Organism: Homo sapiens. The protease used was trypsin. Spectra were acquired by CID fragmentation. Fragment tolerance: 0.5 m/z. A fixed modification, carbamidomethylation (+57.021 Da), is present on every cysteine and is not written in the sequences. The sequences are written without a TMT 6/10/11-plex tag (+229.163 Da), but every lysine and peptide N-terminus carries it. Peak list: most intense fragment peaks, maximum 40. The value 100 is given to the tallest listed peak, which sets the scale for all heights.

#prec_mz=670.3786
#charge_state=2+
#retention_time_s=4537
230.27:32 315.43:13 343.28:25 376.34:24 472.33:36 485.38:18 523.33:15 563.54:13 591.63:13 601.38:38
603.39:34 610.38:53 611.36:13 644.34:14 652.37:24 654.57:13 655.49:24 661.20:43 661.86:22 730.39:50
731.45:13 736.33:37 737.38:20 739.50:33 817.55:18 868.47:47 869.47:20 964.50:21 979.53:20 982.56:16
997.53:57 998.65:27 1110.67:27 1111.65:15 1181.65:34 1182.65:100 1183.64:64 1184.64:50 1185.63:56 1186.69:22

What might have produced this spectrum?
- LEEESFK - very high, 99%

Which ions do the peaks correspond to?
343.28 [b1], 376.34 [y1], 472.33 [b2], 523.33 [y2], 601.38 [b3], 610.38 [y3], 611.36 [y3+i], 661.20 [parent-H2O^2], 730.39 [b4], 731.45 [b4+i], 739.50 [y4], 817.55 [b5], 868.47 [y5], 869.47 [y5+i], 964.50 [b6], 979.53 [y6-H2O], 997.53 [y6], 998.65 [y6+i]

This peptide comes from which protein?
Ras GTPase-activating protein 3 (RASA3, Q14644), residues 635 to 641.

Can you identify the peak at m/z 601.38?
For m/z 601.38, the assignment is b3: the first 3 residues (LEE), charge 1+.